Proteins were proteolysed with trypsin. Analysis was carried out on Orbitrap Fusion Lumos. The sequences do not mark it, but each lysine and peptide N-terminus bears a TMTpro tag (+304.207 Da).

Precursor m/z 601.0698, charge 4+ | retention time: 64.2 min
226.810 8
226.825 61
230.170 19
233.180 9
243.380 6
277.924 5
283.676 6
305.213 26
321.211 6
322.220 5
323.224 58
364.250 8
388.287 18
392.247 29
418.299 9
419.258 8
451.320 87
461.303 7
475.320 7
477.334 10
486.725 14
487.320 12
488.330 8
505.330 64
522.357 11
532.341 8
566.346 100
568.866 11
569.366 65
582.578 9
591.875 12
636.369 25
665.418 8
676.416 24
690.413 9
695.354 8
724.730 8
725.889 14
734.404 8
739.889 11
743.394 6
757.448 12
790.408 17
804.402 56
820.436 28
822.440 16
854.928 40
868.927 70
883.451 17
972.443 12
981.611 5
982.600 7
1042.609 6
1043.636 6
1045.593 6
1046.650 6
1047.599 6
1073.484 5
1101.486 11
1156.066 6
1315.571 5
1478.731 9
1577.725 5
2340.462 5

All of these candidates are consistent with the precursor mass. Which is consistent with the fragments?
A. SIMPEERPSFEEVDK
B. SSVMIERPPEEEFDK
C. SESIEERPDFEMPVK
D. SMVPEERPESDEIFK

SIMPEERPSFEEVDK, labeled A.

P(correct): 99%
Assignments:
  283.676 y_2^2+
  305.213 intact tag
  364.250 a_1
  392.247 b_1
  451.320 y_1
  477.334 a_2
  487.320 b_2-H2O
  505.330 b_2
  566.346 y_2
  636.369 b_3
  665.418 y_3
  739.889 b_10^2+
  804.402 b_11^2+
  868.927 b_12^2+
  883.451 y_12^2+